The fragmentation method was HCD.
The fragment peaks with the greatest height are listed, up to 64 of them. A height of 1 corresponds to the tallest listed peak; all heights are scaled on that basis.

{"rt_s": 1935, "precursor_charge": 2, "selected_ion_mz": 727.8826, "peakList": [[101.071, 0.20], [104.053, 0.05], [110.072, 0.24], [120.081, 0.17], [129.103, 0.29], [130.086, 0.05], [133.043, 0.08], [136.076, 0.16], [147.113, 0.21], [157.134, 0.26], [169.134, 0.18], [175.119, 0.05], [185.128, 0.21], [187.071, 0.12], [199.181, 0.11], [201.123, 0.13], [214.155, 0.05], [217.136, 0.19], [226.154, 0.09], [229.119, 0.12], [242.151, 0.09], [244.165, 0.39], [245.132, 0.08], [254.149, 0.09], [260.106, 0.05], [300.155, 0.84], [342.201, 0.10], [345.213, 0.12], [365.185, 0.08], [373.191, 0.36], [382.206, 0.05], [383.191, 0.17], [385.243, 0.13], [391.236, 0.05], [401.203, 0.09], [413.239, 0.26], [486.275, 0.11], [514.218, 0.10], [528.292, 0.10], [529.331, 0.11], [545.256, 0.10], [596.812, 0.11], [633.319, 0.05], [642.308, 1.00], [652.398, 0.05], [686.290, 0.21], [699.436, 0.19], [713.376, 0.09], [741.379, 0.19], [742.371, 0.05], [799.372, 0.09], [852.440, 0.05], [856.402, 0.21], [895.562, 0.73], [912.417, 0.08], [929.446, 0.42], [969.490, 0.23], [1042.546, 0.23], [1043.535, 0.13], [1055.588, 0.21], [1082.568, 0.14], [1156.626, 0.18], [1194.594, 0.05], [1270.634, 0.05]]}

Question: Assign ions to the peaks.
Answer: {"y1 +K": 147.113, "y2 +P": 244.165, "y3 +F": 391.236, "y4 +H": 528.292, "y6 +AN": 713.376, "y8 +SE": 929.446, "y11 +DLI": 1270.634, "b2 +AL": 185.128, "b3 +D": 300.155, "b4 +L": 413.239, "y1-H2O": 129.103, "y1-NH3": 130.086, "y2-H2O": 226.154, "y8-NH3": 912.417, "a2": 157.134, "a4": 385.243, "int. LDL": 342.201, "int. ISEA": 401.203, "immonium H": 110.072, "immonium F": 120.081}

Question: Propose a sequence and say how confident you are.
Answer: ALDLISEANHFPK
How sure: 99%

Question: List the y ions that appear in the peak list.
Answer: y1, y2, y3, y4, y6, y8 and y11.

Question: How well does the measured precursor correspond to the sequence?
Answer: The error is -4.0 ppm, given a calculated m/z of 727.8855.

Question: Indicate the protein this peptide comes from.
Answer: Protein arginine N-methyltransferase 9 (PRMT9, Q6P2P2), residues 618 to 630.